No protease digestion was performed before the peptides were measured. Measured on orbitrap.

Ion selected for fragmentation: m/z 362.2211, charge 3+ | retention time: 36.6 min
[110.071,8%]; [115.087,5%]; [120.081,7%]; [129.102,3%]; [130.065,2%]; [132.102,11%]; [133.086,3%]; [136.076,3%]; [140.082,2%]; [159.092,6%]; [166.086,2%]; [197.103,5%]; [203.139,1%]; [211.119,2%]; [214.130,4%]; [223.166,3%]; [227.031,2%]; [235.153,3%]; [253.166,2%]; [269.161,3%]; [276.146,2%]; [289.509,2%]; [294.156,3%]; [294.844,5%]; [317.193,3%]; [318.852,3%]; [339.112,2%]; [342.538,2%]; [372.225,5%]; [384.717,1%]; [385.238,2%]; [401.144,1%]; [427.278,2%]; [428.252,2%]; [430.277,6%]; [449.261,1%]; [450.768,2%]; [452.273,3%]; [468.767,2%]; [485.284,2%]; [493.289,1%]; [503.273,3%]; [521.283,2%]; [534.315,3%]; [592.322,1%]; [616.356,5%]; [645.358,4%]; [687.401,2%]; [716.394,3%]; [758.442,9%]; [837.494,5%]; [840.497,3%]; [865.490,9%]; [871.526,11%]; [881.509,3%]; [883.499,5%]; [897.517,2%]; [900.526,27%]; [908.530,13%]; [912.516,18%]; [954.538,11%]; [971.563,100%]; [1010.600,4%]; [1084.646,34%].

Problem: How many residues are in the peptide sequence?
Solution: A total of 9 residues.

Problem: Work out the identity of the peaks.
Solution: 132.102 y1, 159.092 immonium W, 197.103 b2-NH3, 203.139 y2, 214.130 b2, 235.153 b4²⁺, 430.277 y4, 452.273 b4-NH3, 468.767 b8-NH3²⁺, 616.356 y5, 865.490 b7-NH3, 871.526 y7, 1010.600 y8-NH3, 1084.646 precursor

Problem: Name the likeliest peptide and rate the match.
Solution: GRVRWARAL
Conf.: 99%

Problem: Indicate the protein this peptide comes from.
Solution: GRB2-related adapter protein 2 (GRAP2, O75791), residues 271 to 279.

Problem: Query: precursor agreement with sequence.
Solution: Taking 362.2211 as the calculated m/z, the error equals +0.1 ppm.

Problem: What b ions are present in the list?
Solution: b2 and b4.